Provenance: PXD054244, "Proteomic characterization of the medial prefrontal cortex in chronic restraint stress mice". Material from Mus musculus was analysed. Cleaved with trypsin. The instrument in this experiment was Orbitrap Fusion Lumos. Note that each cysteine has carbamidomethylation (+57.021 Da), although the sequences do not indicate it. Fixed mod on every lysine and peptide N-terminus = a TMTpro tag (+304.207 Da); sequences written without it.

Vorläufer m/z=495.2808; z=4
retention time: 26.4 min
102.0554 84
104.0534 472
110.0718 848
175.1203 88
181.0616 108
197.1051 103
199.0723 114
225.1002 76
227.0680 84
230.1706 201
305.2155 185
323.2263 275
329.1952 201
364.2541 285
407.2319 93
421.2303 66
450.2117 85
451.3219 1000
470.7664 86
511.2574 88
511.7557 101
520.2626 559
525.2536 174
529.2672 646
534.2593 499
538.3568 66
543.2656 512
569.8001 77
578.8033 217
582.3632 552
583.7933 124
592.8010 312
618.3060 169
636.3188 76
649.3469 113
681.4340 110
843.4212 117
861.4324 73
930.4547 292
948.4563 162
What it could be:
  EDSPQSHVLVMK (prob. 99%)
PTMs: only the fixed ones | Chemical formula: C74[13C]14H146N18[15N]4O26S | Intensity explained: 63% | Bonds covered: 8 of 11 | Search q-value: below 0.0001 | Source protein: Sodium/potassium-transporting ATPase subunit alpha-2 (Atp1a2, Q6PIE5) | Organism: Mus musculus | Precursor neutral mass: 1977.094 Da
Peak identities: {"y1": 451.3219, "y2": 582.3632, "y3": 681.4340, "b3": 636.3188, "b5": 861.4324, "b6": 948.4563, "b7++": 543.2656, "b8++": 592.8010, "b9++": 649.3469, "b3-H2O": 618.3060, "b5-H2O": 843.4212, "b6-H2O": 930.4547, "b7-H2O++": 534.2593, "b8-H2O++": 583.7933, "internal SH-CO": 197.1051, "internal SH": 225.1002, "internal PQSH": 450.2117, "imm. E": 102.0554, "imm. M": 104.0534, "imm. H": 110.0718, "cleaved tag": 305.2155}